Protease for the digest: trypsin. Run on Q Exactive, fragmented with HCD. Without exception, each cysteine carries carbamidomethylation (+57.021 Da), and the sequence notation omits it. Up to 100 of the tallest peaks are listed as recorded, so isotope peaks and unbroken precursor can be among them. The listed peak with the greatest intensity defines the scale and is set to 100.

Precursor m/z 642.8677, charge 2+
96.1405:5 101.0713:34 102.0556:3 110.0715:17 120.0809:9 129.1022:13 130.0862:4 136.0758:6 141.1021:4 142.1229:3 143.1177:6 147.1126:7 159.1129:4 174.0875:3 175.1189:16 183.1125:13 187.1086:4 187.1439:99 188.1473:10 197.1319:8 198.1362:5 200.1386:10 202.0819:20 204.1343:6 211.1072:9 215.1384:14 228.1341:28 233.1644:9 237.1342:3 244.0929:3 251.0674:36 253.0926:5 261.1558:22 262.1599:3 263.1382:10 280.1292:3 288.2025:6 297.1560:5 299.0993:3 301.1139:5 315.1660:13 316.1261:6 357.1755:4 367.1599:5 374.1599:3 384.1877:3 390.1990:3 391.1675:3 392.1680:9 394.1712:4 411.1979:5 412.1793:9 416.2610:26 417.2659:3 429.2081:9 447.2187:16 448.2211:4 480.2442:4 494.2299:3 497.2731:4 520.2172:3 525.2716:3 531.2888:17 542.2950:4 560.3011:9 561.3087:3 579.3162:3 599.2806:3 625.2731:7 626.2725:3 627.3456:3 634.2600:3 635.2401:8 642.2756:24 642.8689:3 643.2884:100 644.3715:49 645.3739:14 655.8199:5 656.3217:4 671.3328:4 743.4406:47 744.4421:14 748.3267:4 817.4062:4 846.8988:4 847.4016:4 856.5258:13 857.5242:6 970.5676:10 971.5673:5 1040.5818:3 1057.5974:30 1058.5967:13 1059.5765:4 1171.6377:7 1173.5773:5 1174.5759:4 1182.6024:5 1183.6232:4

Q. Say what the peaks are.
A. 101.0713 = imm. Q; 175.1189 = y1; 200.1386 = a2; 211.1072 = b2-NH3; 228.1341 = b2; 288.2025 = y2; 297.1560 = b3-H2O; 315.1660 = b3; 316.1261 = internal NSN; 357.1755 = internal LDQ; 411.1979 = b4-H2O; 412.1793 = b4-NH3; 416.2610 = y3; 417.2659 = y3 isotope; 429.2081 = b4; 525.2716 = b5-NH3; 531.2888 = y4; 542.2950 = b5; 627.3456 = y5-NH3; 642.8689 = precursor 2+; 743.4406 = y6; 744.4421 = y6 isotope; 856.5258 = y7; 857.5242 = y7 isotope; 970.5676 = y8; 971.5673 = y8 isotope; 1040.5818 = y9-NH3; 1057.5974 = y9; 1058.5967 = y9 isotope; 1171.6377 = y10

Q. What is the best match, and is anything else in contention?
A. INSNLVLDQLR
Confidence: very high, 99%

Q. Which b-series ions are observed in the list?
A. b2, b3, b4 and b5.

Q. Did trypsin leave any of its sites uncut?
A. Count: 0.

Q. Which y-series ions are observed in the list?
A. y1, y2, y3, y4, y6, y7, y8, y9 and y10.